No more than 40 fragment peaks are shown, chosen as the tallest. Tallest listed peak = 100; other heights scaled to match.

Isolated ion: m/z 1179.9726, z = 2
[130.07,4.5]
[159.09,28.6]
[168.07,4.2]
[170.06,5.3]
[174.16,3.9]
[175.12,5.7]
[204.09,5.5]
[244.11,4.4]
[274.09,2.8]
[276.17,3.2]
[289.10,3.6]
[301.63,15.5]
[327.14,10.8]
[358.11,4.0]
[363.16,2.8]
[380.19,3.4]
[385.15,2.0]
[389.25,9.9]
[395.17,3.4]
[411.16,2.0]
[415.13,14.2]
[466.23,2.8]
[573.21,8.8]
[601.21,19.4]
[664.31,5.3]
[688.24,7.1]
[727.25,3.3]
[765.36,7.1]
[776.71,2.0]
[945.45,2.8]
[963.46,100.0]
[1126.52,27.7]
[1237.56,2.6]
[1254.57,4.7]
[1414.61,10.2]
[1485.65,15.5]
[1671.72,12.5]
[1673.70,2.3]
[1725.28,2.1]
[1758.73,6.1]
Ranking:
* C[+39.9949]DVGWSGEAC[+57.0215]QYPTTC[+57.0215]DLTR [70%]
Observed mass: 2357.931 Da
Peak identities: 175.12 = y1, 276.17 = y2, 389.25 = y3, 664.31 = y5, 765.36 = y6, 963.46 = y8, 1126.52 = y9, 1254.57 = y10, 1414.61 = y11, 1485.65 = y12, 1671.72 = y14, 1758.73 = y15, 358.11 = b3, 415.13 = b4, 601.21 = b5, 688.24 = b6, 945.45 = y8-H2O, 1237.56 = y10-NH3, 727.25 = b7-H2O, 573.21 = a5, 244.11 = int(GW), 289.10 = int(C[+57.0215]Q), 159.09 = imm(W)

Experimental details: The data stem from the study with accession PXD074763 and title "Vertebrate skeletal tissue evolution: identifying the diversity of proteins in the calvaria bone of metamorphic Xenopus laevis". The biological source of the sample is Xenopus laevis. Experimental condition: material: calvaria bone (frontoparietal); time: stage NF60 (metamorphic tadpole). The proteins were cleaved with trypsin. The experiment used Q Exactive HF-X as its mass spectrometer. Where isotope peaks gave a fragment's charge, it was converted to its singly charged m/z.